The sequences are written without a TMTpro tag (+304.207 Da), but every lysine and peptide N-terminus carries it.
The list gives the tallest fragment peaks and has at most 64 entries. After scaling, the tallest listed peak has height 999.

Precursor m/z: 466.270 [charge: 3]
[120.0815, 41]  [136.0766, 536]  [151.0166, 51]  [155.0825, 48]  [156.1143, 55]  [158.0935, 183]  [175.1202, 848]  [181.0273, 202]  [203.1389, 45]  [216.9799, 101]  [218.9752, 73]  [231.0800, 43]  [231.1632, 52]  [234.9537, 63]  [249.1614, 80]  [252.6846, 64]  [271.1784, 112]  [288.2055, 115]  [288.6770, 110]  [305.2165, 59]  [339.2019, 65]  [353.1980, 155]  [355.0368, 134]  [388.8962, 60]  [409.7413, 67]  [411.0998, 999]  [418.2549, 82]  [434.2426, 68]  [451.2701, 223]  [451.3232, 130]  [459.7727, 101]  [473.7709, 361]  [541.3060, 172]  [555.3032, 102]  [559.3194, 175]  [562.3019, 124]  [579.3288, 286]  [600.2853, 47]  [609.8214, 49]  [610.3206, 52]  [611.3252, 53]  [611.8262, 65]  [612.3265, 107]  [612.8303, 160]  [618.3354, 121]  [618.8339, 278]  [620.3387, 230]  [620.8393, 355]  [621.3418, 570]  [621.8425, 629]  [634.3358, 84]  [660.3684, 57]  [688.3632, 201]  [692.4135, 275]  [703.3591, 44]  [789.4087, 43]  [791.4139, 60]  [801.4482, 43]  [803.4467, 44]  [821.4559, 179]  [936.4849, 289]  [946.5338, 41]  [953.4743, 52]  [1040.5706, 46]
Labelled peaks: 175.1202: y1 +R, 288.2055: y2 +L, 451.2701: y3 +Y, 579.3288: y4 +Q, 692.4135: y5 +L, 821.4559: y6 +E, 936.4849: y7 +D, 231.1632: b1 2+ +R, 288.6770: b2 2+ +D, 353.1980: b3 2+ +E, 409.7413: b4 2+ +L, 946.5338: b5 +Q, 473.7709: b5 2+, 555.3032: b6 2+ +Y, 158.0935: y1-NH3, 271.1784: y2-NH3, 434.2426: y3-NH3, 562.3019: y4-NH3, 803.4467: y6-H2O, 559.3194: b2-NH3, 688.3632: b3-NH3, 801.4482: b4-NH3, 136.0766: immonium Y, 305.2165: cleaved tag
Candidate: RDELQYLR (confidence 99%)
Formula: C55[13C]7H102N16[15N]2O18; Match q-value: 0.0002; From protein: Sorting nexin-14 (Snx14, Q8BHY8); Residues: 265-272; Organism: Mus musculus; Neutral mass: 1395.788 Da; Order not shown by the fragments: none

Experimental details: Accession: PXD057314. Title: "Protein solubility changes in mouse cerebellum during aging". The sample was sourced from Mus musculus. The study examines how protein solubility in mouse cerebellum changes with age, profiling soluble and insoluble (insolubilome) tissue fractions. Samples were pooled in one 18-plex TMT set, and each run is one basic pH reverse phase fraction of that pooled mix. Tissue fractions separated on short gels, in-gel trypsin digestion, TMT 18-plex labelling, pooling, basic pH RP offline fractionation, then nano C18 RP LC-MS/MS (90 min) on Orbitrap Exploris 480 in data-dependent HCD mode. Recorded for this sample: run type: fraction series; material: cerebellum; fraction: 54. The digesting enzyme was trypsin. Mass spectrometer Orbitrap Exploris 480, fragmentation HCD.